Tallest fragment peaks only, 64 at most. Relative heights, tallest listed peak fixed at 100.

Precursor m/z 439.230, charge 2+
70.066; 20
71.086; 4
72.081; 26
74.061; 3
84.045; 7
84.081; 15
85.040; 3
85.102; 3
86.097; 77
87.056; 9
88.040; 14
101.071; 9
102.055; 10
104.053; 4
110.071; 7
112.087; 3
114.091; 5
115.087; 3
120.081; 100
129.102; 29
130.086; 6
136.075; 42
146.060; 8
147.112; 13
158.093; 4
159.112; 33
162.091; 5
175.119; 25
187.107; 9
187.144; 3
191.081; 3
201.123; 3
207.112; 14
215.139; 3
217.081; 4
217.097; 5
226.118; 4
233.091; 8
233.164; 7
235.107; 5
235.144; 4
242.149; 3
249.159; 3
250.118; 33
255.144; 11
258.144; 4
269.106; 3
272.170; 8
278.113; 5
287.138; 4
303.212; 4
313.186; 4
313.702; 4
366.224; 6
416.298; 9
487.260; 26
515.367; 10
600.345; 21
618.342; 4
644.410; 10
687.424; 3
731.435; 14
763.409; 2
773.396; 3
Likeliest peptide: NYLSQPR (confidence 99%)
Formula: C38H60N12O12
Explained intensity: 40%
Cleavages seen: 5 of 6
Source protein: V-type proton ATPase subunit B, brain isoform (ATP6V1B2, P21281)
Species: Homo sapiens
Observed mass: 876.445 Da
Fragment assignments: immonium L/I at 86.10; immonium Y at 136.08; a2 at 250.12; y4 at 487.26; y1 at 175.12; y5 at 600.35; immonium P at 70.07; y2-17 at 255.14; a1 at 87.06; immonium Q at 101.07; y2 at 272.17; immonium Q-17 at 84.05; b2 at 278.11; y1-17 at 158.09; immonium R-17 at 112.09; y6 at 763.41

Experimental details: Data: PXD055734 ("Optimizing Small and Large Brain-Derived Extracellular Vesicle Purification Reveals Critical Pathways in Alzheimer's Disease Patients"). Source organism: Homo sapiens. The sample: material: brain-derived extracellular vesicles (prefrontal cortex, post-mortem); clinical group: Alzheimer's disease; extract: enriched-large extracellular vesicles; brain dissociation enzyme: collagenase. Cleaved with trypsin. The fragmentation method was HCD, and the measurements were made on Q Exactive.